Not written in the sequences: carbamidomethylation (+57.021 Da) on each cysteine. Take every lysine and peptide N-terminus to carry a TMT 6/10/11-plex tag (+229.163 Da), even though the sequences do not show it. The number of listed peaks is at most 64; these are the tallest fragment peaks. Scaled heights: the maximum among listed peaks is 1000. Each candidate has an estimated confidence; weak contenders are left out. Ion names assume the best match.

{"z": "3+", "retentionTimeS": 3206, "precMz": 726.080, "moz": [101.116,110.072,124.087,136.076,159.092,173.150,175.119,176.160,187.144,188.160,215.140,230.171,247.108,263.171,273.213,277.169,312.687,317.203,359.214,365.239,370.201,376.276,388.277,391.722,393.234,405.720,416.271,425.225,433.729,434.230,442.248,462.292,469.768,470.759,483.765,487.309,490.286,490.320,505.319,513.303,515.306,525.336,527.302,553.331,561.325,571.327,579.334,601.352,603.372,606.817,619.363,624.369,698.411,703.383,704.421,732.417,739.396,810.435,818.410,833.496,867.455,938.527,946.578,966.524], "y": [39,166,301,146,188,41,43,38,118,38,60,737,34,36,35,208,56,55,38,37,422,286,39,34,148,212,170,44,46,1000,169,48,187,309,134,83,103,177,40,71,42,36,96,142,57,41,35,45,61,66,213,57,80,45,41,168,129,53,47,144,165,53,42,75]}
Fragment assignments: 376.276 y1+ +K; 490.320 y2+ +N; 619.363 y3+ +E; 833.496 y5+ +TL; 946.578 y6+ +I; 317.203 b1+ +S; 416.271 b2+ +V; 553.331 b3+ +H; 277.169 b3++; 624.369 b4+ +A; 312.687 b4++; 739.396 b5+ +D; 370.201 b5++; 810.435 b6+ +A; 405.720 b6++; 867.455 b7+ +G; 434.230 b7++; 966.524 b8+ +V; 483.765 b8++; 601.352 y3-H2O+; 425.225 b7-H2O++; 606.817 b10-H2O++; 388.277 a2+; 525.336 a3+; 938.527 a8+; 187.144 int. TI-CO; 215.140 int. TI; 110.072 immonium H; 136.076 immonium Y; 230.171 intact tag
Candidates:
- SVHADAGVYTITLENK	very likely
Mods: only the fixed ones; Elemental formula: C91[13C]8H160N22[15N]2O30; Monoisotopic mass: 2175.1941 Da; Matched intensity: 65%; Bond coverage: 13 of 15; Taxon: Mus musculus; Measured neutral mass: 2175.218 Da

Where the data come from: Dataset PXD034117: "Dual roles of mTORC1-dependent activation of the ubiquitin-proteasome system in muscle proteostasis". In terms of species, the sample is from Mus musculus. Recorded for this sample: material: skeletal muscle. Digestion was done with trypsin. The spectra were recorded on Q Exactive HF.